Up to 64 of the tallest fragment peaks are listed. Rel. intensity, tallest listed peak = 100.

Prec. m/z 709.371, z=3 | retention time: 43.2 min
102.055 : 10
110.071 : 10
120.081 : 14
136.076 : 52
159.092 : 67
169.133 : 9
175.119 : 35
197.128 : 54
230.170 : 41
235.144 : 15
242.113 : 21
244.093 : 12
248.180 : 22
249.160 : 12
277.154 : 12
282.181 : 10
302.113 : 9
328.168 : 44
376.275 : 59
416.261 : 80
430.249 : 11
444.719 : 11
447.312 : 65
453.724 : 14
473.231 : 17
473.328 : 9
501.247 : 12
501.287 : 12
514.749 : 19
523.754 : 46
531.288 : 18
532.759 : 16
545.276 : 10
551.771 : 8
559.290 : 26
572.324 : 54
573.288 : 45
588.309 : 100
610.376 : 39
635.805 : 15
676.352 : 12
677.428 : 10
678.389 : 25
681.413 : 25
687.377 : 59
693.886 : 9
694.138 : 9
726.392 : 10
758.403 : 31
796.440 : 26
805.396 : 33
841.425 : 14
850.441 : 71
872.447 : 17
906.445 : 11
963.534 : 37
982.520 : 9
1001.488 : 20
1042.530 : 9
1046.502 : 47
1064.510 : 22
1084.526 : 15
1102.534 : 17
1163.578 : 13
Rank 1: (+229.16)-VEMSETGTVLYVGDGIAR
Match probability: 0.99
Chemical formula: C89[13C]4H153N22[15N]O31S | Source protein: ATP synthase subunit alpha (atpA, A0A6P1ZNI9) | Residues: 23-40 | Organism: Oceanidesulfovibrio marinus | Precursor neutral mass: 2125.091 Da | Order not shown by the fragments: V1-S4, G7-T8, G15-A17
Assigned peaks: 175.119 y1, 416.261 y4, 531.288 y5, 588.309 y6, 687.377 y7, 850.441 y8, 676.352 b4, 805.396 b5, 906.445 b6, 1064.510 b8, 1163.578 b9, 1046.502 b8-H2O, 102.055 immonium E, 136.076 immonium Y, 230.170 intact tag

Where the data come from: Biological source: Oceanidesulfovibrio marinus. A sulfate-reducing bacterium isolated from deep-sea cold seep sediment was grown in sulfate-reducing medium with different added sulfur sources (sulfate, thiosulfate, sulfite, sulfide) or incubated in situ at a cold seep versus the laboratory, and its proteome was compared by TMT-labelled quantitative proteomics. The runs are high-pH reverse-phase fractions of a pooled TMT-labelled peptide mixture. Sample details: run type: fraction series; strain: CS1; material: cells. Digestion enzyme: trypsin. Measured on Q Exactive Plus (HCD).